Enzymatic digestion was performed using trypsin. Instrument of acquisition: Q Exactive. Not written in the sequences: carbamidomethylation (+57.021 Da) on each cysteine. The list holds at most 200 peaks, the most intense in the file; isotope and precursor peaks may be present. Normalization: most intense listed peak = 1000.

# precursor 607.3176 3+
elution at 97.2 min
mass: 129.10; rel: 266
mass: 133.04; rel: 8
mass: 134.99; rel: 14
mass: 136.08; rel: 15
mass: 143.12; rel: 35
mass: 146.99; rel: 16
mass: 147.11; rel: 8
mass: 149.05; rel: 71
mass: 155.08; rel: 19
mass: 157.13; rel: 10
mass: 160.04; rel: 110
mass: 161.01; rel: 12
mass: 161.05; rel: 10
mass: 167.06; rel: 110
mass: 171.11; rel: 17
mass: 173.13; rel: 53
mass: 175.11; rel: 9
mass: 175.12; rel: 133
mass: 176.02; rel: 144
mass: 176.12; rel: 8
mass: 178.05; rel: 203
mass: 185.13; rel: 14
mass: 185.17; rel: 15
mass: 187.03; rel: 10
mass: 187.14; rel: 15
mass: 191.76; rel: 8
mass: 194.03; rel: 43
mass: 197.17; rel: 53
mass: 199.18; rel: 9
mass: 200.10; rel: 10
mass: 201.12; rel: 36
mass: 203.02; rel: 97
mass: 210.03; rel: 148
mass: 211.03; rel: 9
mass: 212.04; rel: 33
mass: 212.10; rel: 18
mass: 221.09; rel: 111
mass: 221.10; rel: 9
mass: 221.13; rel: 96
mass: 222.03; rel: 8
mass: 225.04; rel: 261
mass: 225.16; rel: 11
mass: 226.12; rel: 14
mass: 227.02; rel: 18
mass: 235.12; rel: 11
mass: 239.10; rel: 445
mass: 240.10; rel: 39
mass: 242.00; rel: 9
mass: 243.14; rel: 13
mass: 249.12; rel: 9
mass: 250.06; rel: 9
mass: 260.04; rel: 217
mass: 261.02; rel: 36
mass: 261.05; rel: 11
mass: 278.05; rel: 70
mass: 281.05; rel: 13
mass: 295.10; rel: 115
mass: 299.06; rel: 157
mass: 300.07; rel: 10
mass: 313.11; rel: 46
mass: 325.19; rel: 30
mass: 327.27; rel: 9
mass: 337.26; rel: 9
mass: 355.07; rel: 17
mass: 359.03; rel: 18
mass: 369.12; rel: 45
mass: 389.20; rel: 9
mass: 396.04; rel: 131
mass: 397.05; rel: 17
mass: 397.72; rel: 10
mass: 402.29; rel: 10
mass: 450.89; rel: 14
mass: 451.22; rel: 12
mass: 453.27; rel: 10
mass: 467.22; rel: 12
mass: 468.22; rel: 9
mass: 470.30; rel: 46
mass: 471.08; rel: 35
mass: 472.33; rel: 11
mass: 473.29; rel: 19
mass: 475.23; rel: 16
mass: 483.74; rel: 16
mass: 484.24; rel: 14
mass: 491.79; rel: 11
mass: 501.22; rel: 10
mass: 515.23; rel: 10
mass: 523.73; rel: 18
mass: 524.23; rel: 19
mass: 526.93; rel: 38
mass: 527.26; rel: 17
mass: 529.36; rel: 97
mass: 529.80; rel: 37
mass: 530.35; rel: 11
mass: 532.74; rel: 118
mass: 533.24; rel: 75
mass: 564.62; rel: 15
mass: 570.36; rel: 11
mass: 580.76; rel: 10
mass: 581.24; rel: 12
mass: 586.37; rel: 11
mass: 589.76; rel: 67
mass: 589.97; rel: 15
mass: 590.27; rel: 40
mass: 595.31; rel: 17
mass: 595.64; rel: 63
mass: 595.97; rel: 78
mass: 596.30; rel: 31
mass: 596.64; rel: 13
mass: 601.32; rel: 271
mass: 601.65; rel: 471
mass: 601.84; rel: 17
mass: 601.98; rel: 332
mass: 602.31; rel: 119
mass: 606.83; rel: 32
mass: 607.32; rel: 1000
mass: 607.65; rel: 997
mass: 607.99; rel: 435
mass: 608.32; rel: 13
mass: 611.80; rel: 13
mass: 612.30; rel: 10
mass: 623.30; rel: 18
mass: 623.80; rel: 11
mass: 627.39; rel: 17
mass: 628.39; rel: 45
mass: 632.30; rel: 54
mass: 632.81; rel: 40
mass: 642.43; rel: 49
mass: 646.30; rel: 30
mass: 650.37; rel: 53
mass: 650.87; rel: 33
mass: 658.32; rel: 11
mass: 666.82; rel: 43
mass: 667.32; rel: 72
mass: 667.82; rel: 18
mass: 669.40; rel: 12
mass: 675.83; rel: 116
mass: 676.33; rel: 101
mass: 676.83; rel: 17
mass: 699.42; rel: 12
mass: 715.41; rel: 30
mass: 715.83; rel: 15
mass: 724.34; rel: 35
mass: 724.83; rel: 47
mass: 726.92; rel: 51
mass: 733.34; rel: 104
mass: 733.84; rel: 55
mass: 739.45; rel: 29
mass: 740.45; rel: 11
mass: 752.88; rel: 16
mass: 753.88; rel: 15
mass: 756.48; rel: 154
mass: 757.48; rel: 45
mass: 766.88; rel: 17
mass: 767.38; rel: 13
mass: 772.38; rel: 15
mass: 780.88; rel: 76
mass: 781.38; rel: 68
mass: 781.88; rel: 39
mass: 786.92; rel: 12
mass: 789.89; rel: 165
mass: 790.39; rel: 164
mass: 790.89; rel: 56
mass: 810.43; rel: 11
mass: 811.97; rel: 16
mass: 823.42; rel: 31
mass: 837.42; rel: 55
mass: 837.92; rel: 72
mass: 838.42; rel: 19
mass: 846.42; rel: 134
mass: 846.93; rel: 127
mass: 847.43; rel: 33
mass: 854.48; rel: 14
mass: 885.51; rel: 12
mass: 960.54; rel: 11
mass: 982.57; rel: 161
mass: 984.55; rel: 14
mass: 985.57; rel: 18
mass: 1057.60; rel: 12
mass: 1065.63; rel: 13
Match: KLLDQGQAGDNIGALIR and a calcium ion in place of two protons (+37.947 Da), position not fixed by the fragments
Reliability: 75%
Competing matches: KLLDQGQAGDNIGALLR and a calcium ion in place of two protons (+37.947 Da), position not fixed by the fragments, 15%
Measured neutral mass: 1818.931 Da
Fragment annotation (top candidate):
y1 175.12
y1 isotope 176.12
b2-NH3 225.16
a3 327.27
b3-H2O 337.26
b4-NH3 453.27
b4 470.30
y4 472.33
y9-NH3++ 475.23
y9++ 483.74
y9++ isotope 484.24
b10-H2O++ 523.73
b10-NH3++ 524.23
y15+++ 526.93
y15+++ isotope 527.26
b10++ 532.74
b10++ isotope 533.24
y16+++ 564.62
b11-H2O++ 580.76
b11-NH3++ 581.24
b11++ 589.76
b11++ isotope 590.27
prec-H2O+++ 601.32
prec-NH3+++ 601.65
prec-NH3+++ isotope 601.98
prec-NH3+++ 2nd isotope 602.31
prec+++ 607.32
prec+++ isotope 607.65
prec+++ 2nd isotope 607.99
prec+++ 3rd isotope 608.32
y12++ 611.80
y12++ isotope 612.30
y6 642.43
b12++ 646.30
y13-H2O++ 666.82
y13-NH3++ 667.32
y13-NH3++ isotope 667.82
y13++ 675.83
y13++ isotope 676.33
y13++ 2nd isotope 676.83
y14-H2O++ 724.34
y14-NH3++ 724.83
y14++ 733.34
y14++ isotope 733.84
y7-NH3 739.45
y7-NH3 isotope 740.45
y7 756.48
y7 isotope 757.48
b15++ 766.88
b15++ isotope 767.38
y15-H2O++ 780.88
y15-H2O++ isotope 781.38
y15-H2O++ 2nd isotope 781.88
y15++ 789.89
y15++ isotope 790.39
y15++ 2nd isotope 790.89
b16++ 823.42
y16-H2O++ 837.42
y16-NH3++ 837.92
y16-NH3++ isotope 838.42
y16++ 846.42
b8 854.48